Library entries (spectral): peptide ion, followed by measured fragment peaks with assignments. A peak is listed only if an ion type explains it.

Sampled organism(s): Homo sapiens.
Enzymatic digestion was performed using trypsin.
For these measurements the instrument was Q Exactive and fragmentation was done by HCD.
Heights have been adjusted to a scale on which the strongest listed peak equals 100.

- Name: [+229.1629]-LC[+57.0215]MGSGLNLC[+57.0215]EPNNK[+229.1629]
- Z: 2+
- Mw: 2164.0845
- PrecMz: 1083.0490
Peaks
230.170:100 cleaved tag, 315.259:19 a_1, 343.254:24 b_1, 376.275:21 y_1, 475.289:11 a_2, 490.319:18 y_2, 503.285:28 b_2, 604.362:5 y_3
606.331:11 a_3, 634.325:13 b_3, 684.388:7 y_4-NH3, 691.346:16 b_4, 701.414:88 y_4, 750.384:8 a_5, 778.377:14 b_5, 812.448:6 y_5-H2O
830.456:10 y_5, 835.400:23 b_6, 920.489:9 a_7, 948.484:16 b_7, 990.486:12 y_6, 1034.533:7 a_8, 1062.527:27 b_8, 1074.038:5 parent-H2O(2+)
1074.534:12 parent-NH3(2+), 1103.570:8 y_7, 1147.615:5 a_9, 1175.611:15 b_9, 1200.595:5 y_8-NH3, 1217.610:10 y_8, 1307.651:6 a_10, 1335.638:10 b_10
1436.694:7 a_11, 1464.684:18 b_11
//
Confidence: 99%

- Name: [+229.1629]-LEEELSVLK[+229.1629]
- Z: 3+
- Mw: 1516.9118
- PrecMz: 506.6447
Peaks
159.113:13 internal-SV-CO, 187.108:3 internal-SV, 230.170:24 cleaved tag, 315.260:7 a_1, 343.254:16 b_1, 359.249:1 y_1-NH3, 376.276:81 y_1, 444.303:5 a_2
454.285:2 b_2-H2O, 472.297:30 b_2, 489.360:100 y_2, 573.345:12 a_3, 588.429:18 y_3, 601.340:50 b_3, 675.461:17 y_4, 702.388:25 a_4
712.372:4 b_4-H2O, 730.383:90 b_4, 815.472:5 a_5, 843.466:18 b_5, 902.505:4 a_6, 912.488:35 b_6-H2O, 930.499:14 b_6, 1011.555:1 b_7-H2O
//
Confidence: 99%

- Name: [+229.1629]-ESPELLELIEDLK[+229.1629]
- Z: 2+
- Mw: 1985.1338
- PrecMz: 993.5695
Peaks
227.103:8 internal-PE, 230.170:77 cleaved tag, 243.134:5 internal-EL, 331.218:24 a_1, 340.187:10 internal-PEL, 359.213:52 b_1, 376.276:61 y_1, 418.250:22 a_2
446.245:47 b_2, 489.360:100 y_2, 604.387:21 y_3, 644.344:12 a_4, 672.340:48 b_4, 733.429:24 y_4, 757.429:12 a_5, 785.424:45 b_5
846.512:23 y_5, 870.512:6 a_6, 898.508:24 b_6, 959.596:19 y_6, 984.575:10 parent-H2O(2+), 1027.551:46 b_7, 1088.639:19 y_7, 1112.639:6 a_8
1140.635:26 b_8, 1201.723:16 y_8, 1253.721:12 b_9, 1314.802:7 y_9, 1382.766:7 b_10, 1497.788:25 b_11, 1540.901:21 y_11, 1627.934:11 y_12
//
Confidence: 99%

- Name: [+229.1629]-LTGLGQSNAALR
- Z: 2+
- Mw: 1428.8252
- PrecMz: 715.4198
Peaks
158.092:4 y_1-NH3, 175.119:31 y_1, 186.087:3 internal-GQ, 230.170:100 cleaved tag, 271.176:9 y_2-NH3, 288.203:7 y_2, 315.259:25 a_1, 343.254:28 b_1
444.302:10 b_2, 501.323:17 b_3, 527.296:4 y_5-NH3, 586.414:9 a_4, 614.407:21 b_4, 671.428:11 b_5, 706.413:12 parent-H2O(2+), 706.905:5 parent-NH3(2+)
799.489:11 b_6, 816.432:20 y_8, 886.518:8 b_7, 986.540:24 y_10, 1000.563:11 b_8, 1087.583:42 y_11, 1142.636:8 b_10
//
Confidence: 99%

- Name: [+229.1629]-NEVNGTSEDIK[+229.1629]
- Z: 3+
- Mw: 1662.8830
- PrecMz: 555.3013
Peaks
171.076:7 internal-TS-H2O, 189.087:8 internal-TS, 199.071:5 internal-SE-H2O, 217.082:10 internal-SE, 230.170:42 cleaved tag, 332.109:8 internal-SED, 344.213:17 b_1, 376.276:100 y_1
445.261:16 a_2, 473.255:77 b_2, 489.359:50 y_2, 544.329:5 a_3, 572.324:37 b_3, 604.387:36 y_3, 658.375:4 a_4, 686.367:24 b_4
715.420:6 y_4-H2O, 733.430:11 y_4, 743.389:22 b_5, 816.440:5 a_6, 820.461:14 y_5, 826.426:5 b_6-H2O, 844.433:6 b_6, 913.460:5 b_7-H2O
1175.539:6 b_9
//
Confidence: 99%

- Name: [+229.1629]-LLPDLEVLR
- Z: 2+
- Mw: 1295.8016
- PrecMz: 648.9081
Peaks
158.093:11 y_1-NH3, 175.119:64 y_1, 213.087:15 internal-PD, 230.170:97 cleaved tag, 243.134:11 internal-LE, 271.176:19 y_2-NH3, 288.203:9 y_2, 315.260:46 a_1
326.171:17 internal-LPD, 342.203:7 internal-LEV, 343.254:97 b_1, 370.245:7 y_3-NH3, 387.272:32 y_3, 428.344:13 a_2, 455.214:24 internal-PDLE, 456.339:70 b_2
554.283:13 internal-PDLEV, 629.399:100 y_5, 667.366:7 internal-PDLEVL, 668.419:70 b_4, 744.428:6 y_6, 781.503:24 b_5, 824.453:6 y_7-NH3, 841.479:56 y_7
882.552:8 a_6, 910.546:54 b_6, 954.563:30 y_8, 1009.615:13 b_7
//
Confidence: 99%